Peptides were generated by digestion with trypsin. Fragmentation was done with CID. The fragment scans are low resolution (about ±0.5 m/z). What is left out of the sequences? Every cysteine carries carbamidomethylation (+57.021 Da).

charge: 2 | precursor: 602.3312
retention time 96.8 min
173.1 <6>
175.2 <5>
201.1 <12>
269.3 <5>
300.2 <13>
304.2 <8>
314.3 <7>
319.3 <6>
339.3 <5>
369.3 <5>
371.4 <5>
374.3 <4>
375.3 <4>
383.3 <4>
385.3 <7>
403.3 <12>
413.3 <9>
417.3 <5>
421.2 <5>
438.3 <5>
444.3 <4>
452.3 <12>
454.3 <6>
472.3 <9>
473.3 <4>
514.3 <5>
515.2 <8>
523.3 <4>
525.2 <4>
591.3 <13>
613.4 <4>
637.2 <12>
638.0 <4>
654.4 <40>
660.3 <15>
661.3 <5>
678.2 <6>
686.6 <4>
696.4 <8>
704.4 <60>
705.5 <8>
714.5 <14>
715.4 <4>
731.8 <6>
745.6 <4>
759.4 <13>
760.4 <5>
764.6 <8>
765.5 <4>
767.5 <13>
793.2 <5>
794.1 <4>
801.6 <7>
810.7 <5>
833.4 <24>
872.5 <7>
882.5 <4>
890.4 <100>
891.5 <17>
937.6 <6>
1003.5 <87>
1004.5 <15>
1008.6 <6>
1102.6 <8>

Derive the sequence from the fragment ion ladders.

The precursor appears at m/z 602.3312 with charge 2+; its neutral mass is 1202.648 Da.

y series, C-terminal end first, starting from the mass of water plus a proton (19.018):
y1 175.2: +156.2 = R
y2 304.2: +129.0 = E
y3 403.3: +99.1 = V
y5 591.3: +188.0 = a gap consistent with G + M, or S + T
y6 704.4: +113.1 = L/I
y7 833.4: +129.0 = E
y8 890.4: +57.0 = G
y9 1003.5: +113.1 = L/I
y10 1102.6: +99.1 = V
Spacing between the final y ion and MH+: 101.1 = T

b ladder (N-terminus first), start = proton (1.007):
b2 201.1: +200.1 = a gap consistent with A + E, or L/I + S, or T + V
b3 314.3: +113.2 = L/I
b4 371.4: +57.1 = G
b6 613.4: +242.0 = a gap consistent with E + L/I, or K/Q + N
b7 714.5: +101.1 = T
b8 801.6: +87.1 = S
Gap between the last b ion and the whole peptide (MH+, less water): 384.0 = an unassigned stretch

Assigned peptide TVIGEITSVER, theoretical mass 1202.651 Da. The ladders do not distinguish L from I.

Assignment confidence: 99%
What each peak is: {"890.4": "y8+", "1003.5": "y9+", "704.4": "y6+", "833.4": "y7+", "891.5": "y8+ iso1", "1004.5": "y9+ iso1", "714.5": "b7+", "591.3": "y5+", "201.1": "b2+", "403.3": "y3+", "472.3": "a5+ or y4-H2O+", "304.2": "y2+", "696.4": "b7-H2O+", "1102.6": "y10+", "705.5": "y6+ iso1", "385.3": "y3-H2O+", "314.3": "b3+", "801.6": "b8+", "173.1": "a2+", "417.3": "y7++", "371.4": "b4+", "175.2": "y1+", "715.4": "b7+ iso1", "882.5": "b9-H2O+", "613.4": "b6+"}